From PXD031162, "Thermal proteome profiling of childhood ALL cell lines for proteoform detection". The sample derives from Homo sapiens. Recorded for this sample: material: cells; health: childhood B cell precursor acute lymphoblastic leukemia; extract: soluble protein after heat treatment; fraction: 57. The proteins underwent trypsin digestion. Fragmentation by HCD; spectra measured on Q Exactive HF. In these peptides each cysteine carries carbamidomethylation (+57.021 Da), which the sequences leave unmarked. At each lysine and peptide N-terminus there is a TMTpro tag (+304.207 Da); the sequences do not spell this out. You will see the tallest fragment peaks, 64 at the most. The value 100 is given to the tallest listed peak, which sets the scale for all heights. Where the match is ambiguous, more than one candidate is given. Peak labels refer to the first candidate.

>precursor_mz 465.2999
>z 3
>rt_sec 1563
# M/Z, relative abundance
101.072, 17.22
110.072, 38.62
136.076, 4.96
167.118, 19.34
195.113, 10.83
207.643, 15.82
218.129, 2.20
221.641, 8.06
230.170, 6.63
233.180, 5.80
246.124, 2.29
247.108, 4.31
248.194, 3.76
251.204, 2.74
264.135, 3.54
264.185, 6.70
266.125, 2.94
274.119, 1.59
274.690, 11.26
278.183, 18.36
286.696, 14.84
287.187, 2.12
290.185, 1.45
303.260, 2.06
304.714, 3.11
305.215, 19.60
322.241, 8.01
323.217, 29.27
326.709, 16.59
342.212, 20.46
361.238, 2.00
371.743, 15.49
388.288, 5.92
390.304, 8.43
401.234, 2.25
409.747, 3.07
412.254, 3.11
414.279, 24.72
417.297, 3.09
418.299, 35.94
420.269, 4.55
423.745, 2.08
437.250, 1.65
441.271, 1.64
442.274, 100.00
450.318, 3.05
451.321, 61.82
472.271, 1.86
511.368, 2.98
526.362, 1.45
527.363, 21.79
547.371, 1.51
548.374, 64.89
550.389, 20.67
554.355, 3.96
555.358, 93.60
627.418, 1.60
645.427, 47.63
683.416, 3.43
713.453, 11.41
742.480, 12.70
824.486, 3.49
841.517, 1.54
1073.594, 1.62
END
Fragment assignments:
y1 +K	451.321
y2 +P	548.374
y2++	274.690
y3 +P	645.427
y3++	323.217
y4 +P	742.480
y4++	371.743
y5++ +P	420.269
b1 +H	442.274
b1++	221.641
b2 +L	555.358
b2++	278.183
b3++ +P	326.709
y3-H2O	627.418
a1	414.279
a2	527.363
int PP-CO	167.118
int PP	195.113
Imm-H	110.072
tag ion	305.215
Rank 1: HLPPPPK
Probability correct: 98%
Modified residues: only the fixed ones
Formula: C54[13C]14H110N12[15N]4O14
Mass error: +2.9 ppm
Intensity explained: 71%
Bonds covered: 6 of 6
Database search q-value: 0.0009
Organism: Homo sapiens
Precursor neutral mass: 1392.878 Da
Specificity: one end was not made by the enzyme